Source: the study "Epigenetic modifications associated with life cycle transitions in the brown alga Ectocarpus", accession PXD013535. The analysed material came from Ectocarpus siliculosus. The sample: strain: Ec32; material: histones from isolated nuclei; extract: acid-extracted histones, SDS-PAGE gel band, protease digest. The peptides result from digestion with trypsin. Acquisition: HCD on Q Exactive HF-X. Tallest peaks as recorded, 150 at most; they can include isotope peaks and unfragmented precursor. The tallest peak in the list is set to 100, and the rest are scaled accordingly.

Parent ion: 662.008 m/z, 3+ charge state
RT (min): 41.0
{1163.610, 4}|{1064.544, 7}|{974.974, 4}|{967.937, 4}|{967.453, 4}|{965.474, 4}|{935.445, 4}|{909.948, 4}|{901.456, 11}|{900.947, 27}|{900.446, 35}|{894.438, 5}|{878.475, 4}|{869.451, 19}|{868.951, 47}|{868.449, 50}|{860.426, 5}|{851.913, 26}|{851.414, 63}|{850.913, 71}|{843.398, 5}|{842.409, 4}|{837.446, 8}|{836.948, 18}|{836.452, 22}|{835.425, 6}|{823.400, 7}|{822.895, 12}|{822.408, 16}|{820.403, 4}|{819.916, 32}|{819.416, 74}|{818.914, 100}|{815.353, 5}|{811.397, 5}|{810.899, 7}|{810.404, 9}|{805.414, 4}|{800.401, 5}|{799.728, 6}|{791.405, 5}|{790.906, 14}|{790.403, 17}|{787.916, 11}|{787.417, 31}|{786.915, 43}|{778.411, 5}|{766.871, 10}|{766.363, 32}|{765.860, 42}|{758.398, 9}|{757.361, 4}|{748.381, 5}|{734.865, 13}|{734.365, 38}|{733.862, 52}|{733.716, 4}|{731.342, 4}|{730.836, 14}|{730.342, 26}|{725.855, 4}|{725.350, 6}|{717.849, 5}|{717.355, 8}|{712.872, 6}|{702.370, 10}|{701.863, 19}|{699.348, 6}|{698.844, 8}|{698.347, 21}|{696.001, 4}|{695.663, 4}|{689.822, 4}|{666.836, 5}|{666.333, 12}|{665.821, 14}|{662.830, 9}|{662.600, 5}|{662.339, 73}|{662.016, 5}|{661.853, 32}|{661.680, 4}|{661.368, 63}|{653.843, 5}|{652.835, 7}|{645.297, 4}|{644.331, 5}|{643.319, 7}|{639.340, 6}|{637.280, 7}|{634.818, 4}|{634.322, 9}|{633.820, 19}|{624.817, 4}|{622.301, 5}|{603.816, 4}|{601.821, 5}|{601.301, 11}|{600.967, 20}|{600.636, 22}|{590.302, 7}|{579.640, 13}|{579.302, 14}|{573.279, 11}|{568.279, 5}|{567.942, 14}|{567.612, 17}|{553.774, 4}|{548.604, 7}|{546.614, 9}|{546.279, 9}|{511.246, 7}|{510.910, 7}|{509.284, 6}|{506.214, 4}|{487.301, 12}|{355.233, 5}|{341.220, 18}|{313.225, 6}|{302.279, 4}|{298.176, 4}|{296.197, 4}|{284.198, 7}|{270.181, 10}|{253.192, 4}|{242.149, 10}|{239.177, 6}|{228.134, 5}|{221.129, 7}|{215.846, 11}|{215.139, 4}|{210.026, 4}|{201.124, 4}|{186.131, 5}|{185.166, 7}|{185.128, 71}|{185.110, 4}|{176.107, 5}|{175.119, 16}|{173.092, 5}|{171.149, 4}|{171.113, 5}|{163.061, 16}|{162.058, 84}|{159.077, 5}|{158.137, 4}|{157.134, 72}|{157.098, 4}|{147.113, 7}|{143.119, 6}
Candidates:
- ALVGLAESHVVRDM[Oxidation]PAM[Oxidation]R (confidence 99%)
Explained intensity: 58% | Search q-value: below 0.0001 | Protein's organism: Ectocarpus siliculosus | Precursor neutral mass: 1983.002 Da | Residues the ladder does not order: A1-L2, V10-D13, M14-M17
Fragment annotation:
818.914 → y15-CH4SO++
819.416 → y15-CH4SO++ isotope
157.134 → a2
850.913 → y15++
185.128 → b2
851.414 → y15++ isotope
733.862 → y13-CH4SO++
868.449 → y16-CH4SO++
868.951 → y16-CH4SO++ isotope
765.860 → y13++
734.365 → y13-CH4SO++ isotope
900.446 → y16++
766.363 → y13++ isotope
819.916 → y15-CH4SO++ 2nd isotope
900.947 → y16++ isotope
730.342 → y12++
851.913 → y15++ 2nd isotope
600.636 → y16+++
698.347 → y12-CH4SO++
600.967 → y16+++ isotope
869.451 → y16-CH4SO++ 2nd isotope
633.820 → y11-CH4SO++
341.220 → b4
790.403 → y14-CH4SO++
567.612 → y15+++
175.119 → y1
822.408 → y14++
567.942 → y15+++ isotope
665.821 → y11++
790.906 → y14-CH4SO++ isotope
734.865 → y13-CH4SO++ 2nd isotope
601.301 → y16+++ 2nd isotope
573.279 → y5-CH4SO
901.456 → y16++ 2nd isotope
270.181 → LVG internal
766.871 → y13++ 2nd isotope
242.149 → GLA internal
634.322 → y11-CH4SO++ isotope
698.844 → y12-CH4SO++ isotope
284.198 → b3
637.280 → y5
590.302 → y10-CH4SO++
313.225 → a4
699.348 → y12-CH4SO++ 2nd isotope
622.301 → y10++
791.405 → y14-CH4SO++ 2nd isotope
186.131 → b2 isotope
568.279 → y15+++ 2nd isotope
634.818 → y11-CH4SO++ 2nd isotope
158.137 → a2 isotope
878.475 → b9
553.774 → y9++
842.409 → y15-NH3++